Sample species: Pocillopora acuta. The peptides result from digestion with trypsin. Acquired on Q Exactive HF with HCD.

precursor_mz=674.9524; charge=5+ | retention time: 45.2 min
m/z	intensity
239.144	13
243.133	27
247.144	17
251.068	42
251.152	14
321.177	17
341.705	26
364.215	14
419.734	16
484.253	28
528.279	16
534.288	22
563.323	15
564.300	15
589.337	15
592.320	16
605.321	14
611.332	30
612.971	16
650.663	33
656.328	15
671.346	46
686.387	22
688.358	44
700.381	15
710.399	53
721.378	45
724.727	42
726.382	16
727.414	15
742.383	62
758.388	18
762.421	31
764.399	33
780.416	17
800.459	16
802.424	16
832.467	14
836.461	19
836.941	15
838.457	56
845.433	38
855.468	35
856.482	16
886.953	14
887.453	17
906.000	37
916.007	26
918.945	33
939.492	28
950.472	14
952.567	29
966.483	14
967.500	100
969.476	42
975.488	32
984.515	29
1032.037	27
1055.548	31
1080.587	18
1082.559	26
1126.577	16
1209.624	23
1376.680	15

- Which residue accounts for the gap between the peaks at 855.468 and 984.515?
  For a gap of 129.047, the match is glutamate (E), with residue mass 129.043.

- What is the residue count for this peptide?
  A total of 30 residues.

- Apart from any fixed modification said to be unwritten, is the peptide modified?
  Affirmative: oxidation on M14.

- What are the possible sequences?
  FVIHNVQELEVLLM[Oxidation]ANKSYAAEIAHNVSSK
Match probability: 0.99
Other candidates: n/a

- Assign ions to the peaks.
  b8	967.500
y7	742.383
b7	838.457
b6	710.399
y6	671.346
y20 3+	721.378
y19 3+	688.358
y16 2+	845.433
y8	855.468
y18 3+	650.663
y21 3+	764.399
y17 2+	918.945
y18 2+	975.488
y10	1055.548
b5	611.332
y9	984.515
b8 2+	484.253
internal-EL	243.133
y19 2+	1032.037
b10	1209.624
y5	534.288
b9	1080.587
y3	321.177
y17-CH4SO 2+ iso1	887.453
b2	247.144
y17 3+	612.971
y11	1126.577
y10 2+	528.279
b7 2+	419.734
y13	1376.680
y17-CH4SO 2+	886.953
b8-NH3	950.472
internal-IH	251.152
b10 2+	605.321

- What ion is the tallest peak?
  Assignment for m/z 967.500: b8, i.e. the first 8 residues (FVIHNVQE), charge 1+.

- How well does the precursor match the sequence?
  From the calculated m/z, 674.9551, an error of -4.0 ppm follows.